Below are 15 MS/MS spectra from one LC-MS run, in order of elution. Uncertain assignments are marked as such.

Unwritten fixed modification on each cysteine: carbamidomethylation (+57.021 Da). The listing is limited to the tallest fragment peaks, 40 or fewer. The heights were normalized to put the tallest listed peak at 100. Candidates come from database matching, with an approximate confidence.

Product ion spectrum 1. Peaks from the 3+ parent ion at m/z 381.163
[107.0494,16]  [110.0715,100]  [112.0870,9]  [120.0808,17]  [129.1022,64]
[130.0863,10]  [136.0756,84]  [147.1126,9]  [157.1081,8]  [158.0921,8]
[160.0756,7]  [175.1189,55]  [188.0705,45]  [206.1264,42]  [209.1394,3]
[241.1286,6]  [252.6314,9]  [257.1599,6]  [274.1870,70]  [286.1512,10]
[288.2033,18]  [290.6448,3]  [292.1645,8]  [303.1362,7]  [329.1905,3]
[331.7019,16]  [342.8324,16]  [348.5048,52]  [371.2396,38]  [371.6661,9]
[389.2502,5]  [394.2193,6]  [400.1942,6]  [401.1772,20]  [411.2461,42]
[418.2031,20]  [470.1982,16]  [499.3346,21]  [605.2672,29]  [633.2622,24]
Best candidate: REDS(+79.97)YHVR (98%)
Precursor neutral mass: 1140.467 Da
Ions assigned:
ion	m/z
imm H	110.0715
imm R-NH3	112.0870
imm Y	136.0756
y1-H2O	157.1081
y1-NH3	158.0921
y1	175.1189
y3²⁺	206.1264
y2-NH3	257.1599
y2	274.1870
b2	286.1512
p-H3PO4³⁺	348.5048
y3-NH3	394.2193
int YHV	400.1942
b3	401.1772
y3	411.2461
b4-H3PO4	470.1982
b5-H3PO4	633.2622

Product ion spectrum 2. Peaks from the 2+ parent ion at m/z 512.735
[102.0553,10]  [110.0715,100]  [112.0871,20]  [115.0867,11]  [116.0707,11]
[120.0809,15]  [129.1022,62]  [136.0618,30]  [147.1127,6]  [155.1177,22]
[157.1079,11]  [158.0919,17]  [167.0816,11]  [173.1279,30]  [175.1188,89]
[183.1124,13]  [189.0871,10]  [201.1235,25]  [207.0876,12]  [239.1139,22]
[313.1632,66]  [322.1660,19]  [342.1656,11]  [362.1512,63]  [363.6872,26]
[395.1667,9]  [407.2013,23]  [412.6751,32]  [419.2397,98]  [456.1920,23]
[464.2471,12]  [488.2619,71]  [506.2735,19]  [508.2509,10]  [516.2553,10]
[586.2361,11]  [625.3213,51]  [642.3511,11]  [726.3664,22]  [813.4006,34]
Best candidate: LSTHS(+79.97)PFR (99%)
Precursor neutral mass: 1023.455 Da
Ions assigned:
ion	m/z
imm H	110.0715
imm R-NH3	112.0871
imm F	120.0809
y1-H2O	157.1079
y1-NH3	158.0919
a2	173.1279
y1	175.1188
b2-H2O	183.1124
int ST	189.0871
b2	201.1235
int TH	239.1139
y5-H3PO4²⁺	313.1632
y5²⁺	362.1512
y6-H3PO4²⁺	363.6872
y7-H3PO4²⁺	407.2013
y6²⁺	412.6751
y3	419.2397
y7²⁺	456.1920
y4-H3PO4	488.2619
b5-H3PO4	508.2509
y4	586.2361
y5-H3PO4	625.3213
y6-H3PO4	726.3664
y7-H3PO4	813.4006

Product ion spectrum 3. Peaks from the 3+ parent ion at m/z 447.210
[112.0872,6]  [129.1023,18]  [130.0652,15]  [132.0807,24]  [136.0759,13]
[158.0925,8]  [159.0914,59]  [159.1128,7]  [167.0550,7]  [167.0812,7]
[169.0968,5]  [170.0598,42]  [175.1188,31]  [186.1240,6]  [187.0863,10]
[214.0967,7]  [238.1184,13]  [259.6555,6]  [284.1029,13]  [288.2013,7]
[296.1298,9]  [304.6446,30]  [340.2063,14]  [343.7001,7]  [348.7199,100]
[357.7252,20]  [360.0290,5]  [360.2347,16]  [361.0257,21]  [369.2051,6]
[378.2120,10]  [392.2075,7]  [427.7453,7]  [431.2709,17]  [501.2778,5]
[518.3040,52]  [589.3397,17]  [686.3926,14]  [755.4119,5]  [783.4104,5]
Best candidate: WNSVS(+79.97)PASAGKR (99%)
Precursor neutral mass: 1338.608 Da
Ions assigned:
ion	m/z
imm R-NH3	112.0872
y1-NH3	158.0925
imm W	159.0914
y1	175.1188
y5²⁺	259.6555
b2-NH3	284.1029
y7²⁺	343.7001
y3	360.2347
y8-H3PO4²⁺	378.2120
y9-H3PO4²⁺	427.7453
y4	431.2709
y5-NH3	501.2778
y5	518.3040
y6	589.3397
y7	686.3926
y8-H3PO4	755.4119

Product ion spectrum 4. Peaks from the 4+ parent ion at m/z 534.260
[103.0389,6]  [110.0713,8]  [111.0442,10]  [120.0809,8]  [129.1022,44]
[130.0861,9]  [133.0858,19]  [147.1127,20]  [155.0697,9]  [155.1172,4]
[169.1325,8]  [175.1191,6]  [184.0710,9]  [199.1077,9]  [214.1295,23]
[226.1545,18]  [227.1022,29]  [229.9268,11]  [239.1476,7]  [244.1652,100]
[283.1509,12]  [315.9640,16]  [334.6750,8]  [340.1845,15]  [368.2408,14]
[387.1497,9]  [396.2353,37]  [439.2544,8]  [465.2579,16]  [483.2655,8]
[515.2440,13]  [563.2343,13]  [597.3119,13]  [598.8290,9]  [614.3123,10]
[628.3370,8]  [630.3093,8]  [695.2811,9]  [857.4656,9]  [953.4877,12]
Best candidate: RGS(+79.97)LSNAGDPEIVKSPSDPK (98%)
Precursor neutral mass: 2133.011 Da
Ions assigned:
ion	m/z
y1-H2O	129.1022
y1-NH3	130.0861
y1	147.1127
int PE-CO	199.1077
b2	214.1295
y2-H2O	226.1545
int PE	227.1022
y2	244.1652
b3-H3PO4	283.1509
b7-H3PO4²⁺	334.6750
int PEI	340.1845
int SPSD	387.1497
b4-H3PO4	396.2353
int PEIV	439.2544
b5-H3PO4	483.2655
b5-H2O	563.2343
b6-H3PO4	597.3119
y11²⁺	598.8290
y6	630.3093
b6	695.2811
y8	857.4656

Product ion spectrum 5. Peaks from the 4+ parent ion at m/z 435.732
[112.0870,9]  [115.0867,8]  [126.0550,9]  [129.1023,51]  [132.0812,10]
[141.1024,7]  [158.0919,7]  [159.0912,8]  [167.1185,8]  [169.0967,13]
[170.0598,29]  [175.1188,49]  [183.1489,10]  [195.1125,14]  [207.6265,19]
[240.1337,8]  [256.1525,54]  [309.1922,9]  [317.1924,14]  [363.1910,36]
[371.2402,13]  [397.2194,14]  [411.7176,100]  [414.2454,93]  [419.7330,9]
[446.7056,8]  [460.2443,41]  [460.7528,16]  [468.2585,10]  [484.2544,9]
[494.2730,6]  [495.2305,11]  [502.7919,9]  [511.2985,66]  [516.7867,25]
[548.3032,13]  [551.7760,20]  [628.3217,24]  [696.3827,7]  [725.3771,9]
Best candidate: MRKET(+79.97)PPPLVPPAAR (99%)
Precursor neutral mass: 1738.899 Da
Ions assigned:
ion	m/z
imm R-NH3	112.0870
int PA-CO	141.1024
y1-NH3	158.0919
int PP-CO	167.1185
int PA	169.0967
y1	175.1188
int PP	195.1125
y4²⁺	207.6265
int PAA	240.1337
y5²⁺	256.1525
y3	317.1924
b6-H3PO4²⁺	363.1910
y4-NH3	397.2194
b7-H3PO4²⁺	411.7176
y4	414.2454
b8-H3PO4²⁺	460.2443
y5-NH3	494.2730
y5	511.2985
b9-H3PO4²⁺	516.7867
b5-H3PO4	628.3217
b6-H3PO4	725.3771

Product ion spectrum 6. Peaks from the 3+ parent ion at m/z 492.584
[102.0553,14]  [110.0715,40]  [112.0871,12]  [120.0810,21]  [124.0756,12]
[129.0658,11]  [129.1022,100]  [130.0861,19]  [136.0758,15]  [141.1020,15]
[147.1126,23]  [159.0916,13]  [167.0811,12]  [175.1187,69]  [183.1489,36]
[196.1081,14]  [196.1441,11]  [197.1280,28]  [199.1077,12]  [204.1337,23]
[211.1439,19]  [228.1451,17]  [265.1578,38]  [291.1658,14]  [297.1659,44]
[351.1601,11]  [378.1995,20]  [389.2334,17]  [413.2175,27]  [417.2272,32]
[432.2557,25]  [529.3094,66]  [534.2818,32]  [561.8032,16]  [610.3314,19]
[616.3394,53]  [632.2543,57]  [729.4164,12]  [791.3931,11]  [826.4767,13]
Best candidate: RAS(+79.97)PGTPLSPGSLR (95%)
Precursor neutral mass: 1474.730 Da
Ions assigned:
ion	m/z
imm R-NH3	112.0871
y1	175.1187
b2	228.1451
y5²⁺	265.1578
b3-H3PO4	297.1659
y4	432.2557
y5	529.3094
y6	616.3394
b6-H2O	632.2543
y8	826.4767

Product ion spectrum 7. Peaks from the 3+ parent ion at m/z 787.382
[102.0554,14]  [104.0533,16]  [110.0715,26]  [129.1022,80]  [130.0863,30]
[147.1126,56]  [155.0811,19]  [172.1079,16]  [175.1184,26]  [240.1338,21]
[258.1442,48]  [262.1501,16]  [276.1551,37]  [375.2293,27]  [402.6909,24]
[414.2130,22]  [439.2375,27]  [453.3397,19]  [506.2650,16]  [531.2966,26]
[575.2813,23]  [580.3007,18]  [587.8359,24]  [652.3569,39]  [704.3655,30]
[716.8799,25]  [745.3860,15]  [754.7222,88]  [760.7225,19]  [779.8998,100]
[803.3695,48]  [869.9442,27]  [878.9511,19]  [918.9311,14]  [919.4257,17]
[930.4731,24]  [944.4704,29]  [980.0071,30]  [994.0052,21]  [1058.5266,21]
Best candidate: RRPGPSPEALLEEGS(+79.97)PTMVEK (99%)
Precursor neutral mass: 2359.124 Da
Ions assigned:
ion	m/z
imm E	102.0554
imm M	104.0533
y1-H2O	129.1022
y1-NH3	130.0863
y1	147.1126
int PG	155.0811
y2-H2O	258.1442
y2	276.1551
y3	375.2293
b8²⁺	439.2375
y4	506.2650
b10²⁺	531.2966
b11²⁺	587.8359
b12²⁺	652.3569
y6	704.3655
b13²⁺	716.8799
b14²⁺	745.3860
p-H3PO4³⁺	754.7222
b15-H3PO4²⁺	779.8998
b17-H3PO4²⁺	878.9511
b17-H2O²⁺	918.9311
b17-NH3²⁺	919.4257
b18-H3PO4²⁺	944.4704
b19-H3PO4²⁺	994.0052
b20-H3PO4²⁺	1058.5266

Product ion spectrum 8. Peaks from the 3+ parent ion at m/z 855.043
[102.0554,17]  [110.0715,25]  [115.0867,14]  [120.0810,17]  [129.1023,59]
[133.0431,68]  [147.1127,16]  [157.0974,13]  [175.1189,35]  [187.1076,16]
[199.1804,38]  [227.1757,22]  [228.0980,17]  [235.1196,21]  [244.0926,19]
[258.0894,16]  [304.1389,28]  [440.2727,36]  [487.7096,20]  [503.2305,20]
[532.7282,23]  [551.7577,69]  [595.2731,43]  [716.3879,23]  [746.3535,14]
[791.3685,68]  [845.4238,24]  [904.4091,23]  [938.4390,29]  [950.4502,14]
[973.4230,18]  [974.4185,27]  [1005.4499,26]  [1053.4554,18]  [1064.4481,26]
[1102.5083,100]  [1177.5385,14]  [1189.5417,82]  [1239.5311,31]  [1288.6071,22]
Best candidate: SAS(+79.97)PHDVDLCLVSPCEFEHRK (75%); or S(+79.97)ASPHDVDLCLVSPCEFEHRK (20%)
The fragments leave the site open.
Precursor neutral mass: 2562.107 Da
Ions assigned (best match):
ion	m/z
imm E	102.0554
imm H	110.0715
imm F	120.0810
y1-H2O	129.1023
imm C(cam)	133.0431
y1	147.1127
int VS	187.1076
b3-H3PO4	228.0980
int PH	235.1196
int PC	258.0894
y3	440.2727
y7²⁺	503.2305
b10-H3PO4²⁺	532.7282
y8²⁺	551.7577
y9²⁺	595.2731
y5	716.3879
y6	845.4238
b9-H3PO4	904.4091
y7	1005.4499
b10-H3PO4	1064.4481
y8	1102.5083
b11-H3PO4	1177.5385
y9	1189.5417
y10	1288.6071

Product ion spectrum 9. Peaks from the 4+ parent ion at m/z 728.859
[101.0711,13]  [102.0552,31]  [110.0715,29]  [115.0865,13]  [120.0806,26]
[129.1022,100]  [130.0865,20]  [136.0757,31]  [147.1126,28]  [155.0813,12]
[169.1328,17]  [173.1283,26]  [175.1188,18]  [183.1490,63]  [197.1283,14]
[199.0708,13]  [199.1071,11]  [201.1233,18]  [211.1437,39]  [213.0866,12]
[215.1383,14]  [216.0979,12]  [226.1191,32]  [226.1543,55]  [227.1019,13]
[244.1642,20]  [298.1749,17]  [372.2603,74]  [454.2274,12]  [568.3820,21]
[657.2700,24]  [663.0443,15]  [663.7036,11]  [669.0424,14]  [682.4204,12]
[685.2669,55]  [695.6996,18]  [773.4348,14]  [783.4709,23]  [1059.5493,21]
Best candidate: GSVPLSSS(+79.97)PPATHFPDETEITNPVPKK (35%); or GSVPLS(+79.97)SSPPATHFPDETEITNPVPKK (10%); or GSVPLSS(+79.97)SPPATHFPDETEITNPVPKK (5%); or GS(+79.97)VPLSSSPPATHFPDETEITNPVPKK (5%)
The fragments leave the site open.
Precursor neutral mass: 2911.407 Da
Ions assigned (best match):
ion	m/z
imm E	102.0552
imm H	110.0715
imm F	120.0806
y1-H2O	129.1022
y1-NH3	130.0865
y1	147.1126
b3-H2O	226.1191
int PLS	298.1749
y3	372.2603
y5	568.3820
y6	682.4204
y7	783.4709
y19²⁺	1059.5493

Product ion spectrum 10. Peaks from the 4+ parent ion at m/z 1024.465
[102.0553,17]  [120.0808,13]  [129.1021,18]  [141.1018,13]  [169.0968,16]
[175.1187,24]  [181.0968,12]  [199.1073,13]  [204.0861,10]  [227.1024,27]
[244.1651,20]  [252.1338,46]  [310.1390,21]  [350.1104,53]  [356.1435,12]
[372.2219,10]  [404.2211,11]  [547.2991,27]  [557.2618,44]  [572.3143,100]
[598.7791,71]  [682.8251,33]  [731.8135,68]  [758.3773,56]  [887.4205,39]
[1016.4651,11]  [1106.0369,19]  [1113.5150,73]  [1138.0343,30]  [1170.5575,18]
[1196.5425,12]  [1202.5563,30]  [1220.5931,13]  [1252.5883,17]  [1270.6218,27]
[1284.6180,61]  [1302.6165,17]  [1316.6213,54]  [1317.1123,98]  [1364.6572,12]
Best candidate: RYVEPPEM(+15.99)IGPMRPEQFSDEVEPAT(+79.97)PEEGEPATQR (75%); or RYVEPPEMIGPM(+15.99)RPEQFSDEVEPAT(+79.97)PEEGEPATQR (15%)
The fragments leave the site open.
Precursor neutral mass: 4093.831 Da
Ions assigned (best match):
ion	m/z
imm E	102.0553
imm F	120.0808
int PA-CO	141.1018
int PA	169.0968
y1	175.1187
int EP-CO	199.1073
int EP	227.1024
int PAT(+79.97)	350.1104
int PEE	356.1435
y3	404.2211
y10²⁺	557.2618
y5	572.3143
y11-H3PO4²⁺	598.7791
y13-H3PO4²⁺	682.8251
y13²⁺	731.8135
y7	758.3773
y8	887.4205
y9	1016.4651
y10	1113.5150
b10-H2O	1170.5575
y11-H3PO4	1196.5425
b21²⁺	1252.5883
b22²⁺	1317.1123

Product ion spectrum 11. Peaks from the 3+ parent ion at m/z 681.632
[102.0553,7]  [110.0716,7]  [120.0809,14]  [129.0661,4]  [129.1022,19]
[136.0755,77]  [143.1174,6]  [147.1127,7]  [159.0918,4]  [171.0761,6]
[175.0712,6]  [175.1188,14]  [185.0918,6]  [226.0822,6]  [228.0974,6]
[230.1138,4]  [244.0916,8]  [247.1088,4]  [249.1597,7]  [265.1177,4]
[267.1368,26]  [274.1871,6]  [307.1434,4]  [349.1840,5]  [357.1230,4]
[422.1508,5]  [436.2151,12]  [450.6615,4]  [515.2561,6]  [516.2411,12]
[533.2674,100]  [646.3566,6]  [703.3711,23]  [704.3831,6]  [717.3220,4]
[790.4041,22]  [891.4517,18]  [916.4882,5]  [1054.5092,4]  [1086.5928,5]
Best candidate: SSSMSS(+79.97)LTGAYTSGIPSSSR (30%); or SSS(+79.97)MSSLTGAYTSGIPSSSR (25%); or SSSMS(+79.97)SLTGAYTSGIPSSSR (20%); or SSSMSSLT(+79.97)GAYTSGIPSSSR (15%)
The fragments leave the site open.
Precursor neutral mass: 2041.874 Da
Ions assigned (best match):
ion	m/z
int GA	129.0661
imm Y	136.0755
b2	175.0712
y1	175.1188
int PS	185.0918
int TGA	230.1138
b3-H2O	244.0916
int YT-H2O	247.1088
int YT	265.1177
y5²⁺	267.1368
y3	349.1840
y4	436.2151
y5-H2O	515.2561
y5-NH3	516.2411
y5	533.2674
y6	646.3566
y7	703.3711
y8	790.4041
y9	891.4517
y10	1054.5092

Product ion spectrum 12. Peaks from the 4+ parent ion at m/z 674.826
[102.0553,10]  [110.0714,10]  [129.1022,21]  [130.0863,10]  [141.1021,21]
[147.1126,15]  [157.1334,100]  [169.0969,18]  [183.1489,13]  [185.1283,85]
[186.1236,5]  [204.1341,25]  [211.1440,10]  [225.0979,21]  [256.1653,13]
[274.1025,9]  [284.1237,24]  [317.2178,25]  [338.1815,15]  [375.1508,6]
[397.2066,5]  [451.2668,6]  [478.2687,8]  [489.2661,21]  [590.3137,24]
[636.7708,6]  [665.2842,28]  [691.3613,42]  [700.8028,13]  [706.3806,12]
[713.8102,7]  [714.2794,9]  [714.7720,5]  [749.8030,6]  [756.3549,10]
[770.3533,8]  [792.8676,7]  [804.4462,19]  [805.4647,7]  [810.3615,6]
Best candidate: ALAPADLMEHHSGS(+79.97)QGPLLTTGDLGK (50%); or ALAPADLMEHHS(+79.97)GSQGPLLTTGDLGK (40%)
The fragments leave the site open.
Precursor neutral mass: 2695.275 Da
Ions assigned (best match):
ion	m/z
imm E	102.0553
imm H	110.0714
y1-H2O	129.1022
y1-NH3	130.0863
int AP-CO	141.1021
y1	147.1126
a2	157.1334
int AP	169.0969
int PL-CO	183.1489
b2	185.1283
y2-H2O	186.1236
y2	204.1341
int PL	211.1440
int HS	225.0979
b3	256.1653
int TGD	274.1025
int PAD	284.1237
y3	317.2178
int TTGD	375.1508
int PADL	397.2066
y5	489.2661
y6	590.3137
y7	691.3613
b16-H3PO4²⁺	792.8676
y8	804.4462

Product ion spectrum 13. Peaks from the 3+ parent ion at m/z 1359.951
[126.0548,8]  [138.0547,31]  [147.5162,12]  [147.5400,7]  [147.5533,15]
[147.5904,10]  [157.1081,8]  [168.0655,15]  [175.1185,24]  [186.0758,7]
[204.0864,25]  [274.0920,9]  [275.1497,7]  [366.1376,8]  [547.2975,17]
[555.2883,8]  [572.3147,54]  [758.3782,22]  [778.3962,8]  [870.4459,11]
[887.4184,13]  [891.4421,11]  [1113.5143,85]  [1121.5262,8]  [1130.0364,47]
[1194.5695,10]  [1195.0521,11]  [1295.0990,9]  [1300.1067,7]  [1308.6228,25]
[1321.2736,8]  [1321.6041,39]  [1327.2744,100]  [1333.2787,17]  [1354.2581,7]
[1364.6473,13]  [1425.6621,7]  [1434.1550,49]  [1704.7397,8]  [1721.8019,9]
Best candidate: RYVQPPEMIGPMRPEQFSDEVEPAT(+79.97)PEEGEPATQR (90%)
Precursor neutral mass: 4076.831 Da
Ions assigned:
ion	m/z
y1-H2O	157.1081
y1	175.1185
b4	547.2975
y5-NH3	555.2883
y5	572.3147
y7	758.3782
b13²⁺	778.3962
b7	870.4459
y8	887.4184
b15²⁺	891.4421
y10	1113.5143
b19-NH3²⁺	1121.5262
b19²⁺	1130.0364
b22-NH3²⁺	1300.1067
b22²⁺	1308.6228
y13-H3PO4	1364.6473
y16-H3PO4	1721.8019

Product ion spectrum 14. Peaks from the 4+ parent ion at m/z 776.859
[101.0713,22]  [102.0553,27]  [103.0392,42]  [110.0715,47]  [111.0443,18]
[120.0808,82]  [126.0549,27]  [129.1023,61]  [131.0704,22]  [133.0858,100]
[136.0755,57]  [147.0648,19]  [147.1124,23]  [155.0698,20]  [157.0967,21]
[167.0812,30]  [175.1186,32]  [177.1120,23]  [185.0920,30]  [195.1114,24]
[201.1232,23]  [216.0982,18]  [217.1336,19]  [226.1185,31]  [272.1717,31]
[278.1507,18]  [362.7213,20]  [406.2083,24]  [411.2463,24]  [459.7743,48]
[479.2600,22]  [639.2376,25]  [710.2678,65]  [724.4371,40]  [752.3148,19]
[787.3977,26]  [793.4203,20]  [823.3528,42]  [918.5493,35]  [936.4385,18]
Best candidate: HEDEQALLDQNSQT(+79.97)PPPSPFSVQAFNK (45%); or HEDEQALLDQNSQTPPPS(+79.97)PFSVQAFNK (25%); or HEDEQALLDQNS(+79.97)QTPPPSPFSVQAFNK (20%)
The fragments leave the site open.
Precursor neutral mass: 3103.407 Da
Ions assigned (best match):
ion	m/z
imm Q	101.0713
imm E	102.0553
imm H	110.0715
imm F	120.0808
y1-H2O	129.1023
y1	147.1124
y4	479.2600
b5	639.2376
b6	710.2678
y7	793.4203
b7	823.3528
b8	936.4385

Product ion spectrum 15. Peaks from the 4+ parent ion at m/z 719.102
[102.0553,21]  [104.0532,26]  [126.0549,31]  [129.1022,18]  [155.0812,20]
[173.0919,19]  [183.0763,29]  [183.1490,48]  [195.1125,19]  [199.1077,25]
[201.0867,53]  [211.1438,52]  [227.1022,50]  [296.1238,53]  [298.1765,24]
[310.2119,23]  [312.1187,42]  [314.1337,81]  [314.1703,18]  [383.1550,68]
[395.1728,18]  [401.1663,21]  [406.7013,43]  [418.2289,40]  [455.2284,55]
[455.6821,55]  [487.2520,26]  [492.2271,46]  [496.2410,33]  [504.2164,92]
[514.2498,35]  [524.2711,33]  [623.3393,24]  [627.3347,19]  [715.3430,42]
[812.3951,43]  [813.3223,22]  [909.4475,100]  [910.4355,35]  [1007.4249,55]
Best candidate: EAEALLQSMGLTPESPIVPPPMS(+79.97)PSSK (90%)
Precursor neutral mass: 2872.379 Da
Ions assigned:
ion	m/z
a1	102.0553
imm M	104.0532
y1-H2O	129.1022
a2	173.0919
b2-H2O	183.0763
int PI-CO	183.1490
int PP	195.1125
int TP	199.1077
b2	201.0867
int PI	211.1438
int PE	227.1022
int PES-H2O	296.1238
int SPI	298.1765
int PIV	310.2119
b3-H2O	312.1187
int PES	314.1337
int EAL	314.1703
b4-H2O	383.1550
b4	401.1663
y8-H3PO4²⁺	406.7013
y4	418.2289
y9-H3PO4²⁺	455.2284
y5-H3PO4	487.2520
b5-H2O	496.2410
y9²⁺	504.2164
b5	514.2498
int PESPI	524.2711
int PESPIV	623.3393
b6	627.3347
y7-H3PO4	715.3430
y8-H3PO4	812.3951
y7	813.3223
y9-H3PO4	909.4475
y9	1007.4249

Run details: Sample source (organism): Homo sapiens. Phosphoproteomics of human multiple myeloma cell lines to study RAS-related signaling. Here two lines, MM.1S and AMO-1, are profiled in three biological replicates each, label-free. The sample: health: multiple myeloma; strain: AMO-1; extract: phosphopeptide enrichment (Fe3+-IMAC). The digestion used trypsin. MS2 spectra: HCD, acquired on Q Exactive Plus.